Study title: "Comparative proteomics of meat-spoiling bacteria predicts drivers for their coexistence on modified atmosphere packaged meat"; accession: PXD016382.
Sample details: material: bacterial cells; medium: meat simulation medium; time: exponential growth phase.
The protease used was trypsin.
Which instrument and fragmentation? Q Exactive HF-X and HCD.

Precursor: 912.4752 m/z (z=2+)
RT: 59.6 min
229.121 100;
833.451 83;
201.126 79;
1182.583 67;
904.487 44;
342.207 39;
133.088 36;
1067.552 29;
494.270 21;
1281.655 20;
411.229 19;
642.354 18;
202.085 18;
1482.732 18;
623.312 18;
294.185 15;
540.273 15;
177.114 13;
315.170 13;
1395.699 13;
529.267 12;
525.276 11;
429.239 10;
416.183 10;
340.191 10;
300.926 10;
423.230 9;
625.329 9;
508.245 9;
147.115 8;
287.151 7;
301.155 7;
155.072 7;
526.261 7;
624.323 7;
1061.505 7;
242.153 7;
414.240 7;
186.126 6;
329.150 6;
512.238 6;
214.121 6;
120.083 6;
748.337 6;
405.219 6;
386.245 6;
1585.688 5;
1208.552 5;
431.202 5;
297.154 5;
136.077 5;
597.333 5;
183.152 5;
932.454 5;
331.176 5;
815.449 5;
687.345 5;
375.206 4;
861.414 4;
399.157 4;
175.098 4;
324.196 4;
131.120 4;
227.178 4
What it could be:
- DILSNVDYAPIEAEFK	0.90
PTMs: none
Chemical formula: C83H126N18O28
Calculated monoisotopic mass: 1822.8989 Da
Precursor mass error: +20.2 ppm
Bonds covered: 13 of 15
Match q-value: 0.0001
Observed mass: 1822.936 Da
Peak labels: 229.121 b2; 833.451 y7; 201.126 a2; 1182.583 y10; 904.487 y8; 342.207 b3; 1067.552 y9; 494.270 y4; 1281.655 y11; 411.229 b4-H2O; 642.354 b6; 202.085 int SN; 1482.732 y13; 623.312 y5; 294.185 y2; 540.273 int PIEAE; 315.170 int LSN; 1395.699 y12; 525.276 b5-H2O; 429.239 b4; 416.183 int SNVD; 340.191 int PIE; 423.230 y3; 625.329 b6-NH3; 147.115 y1; 301.155 int SNV; 526.261 b5-NH3; 414.240 int LSNV; 186.126 int NV-CO; 329.150 int NVD; 214.121 int NV; 120.083 Imm-F; 405.219 y3-H2O; 136.077 Imm-Y; 687.345 int PIEAEF; 324.196 b3-H2O; 227.178 int IL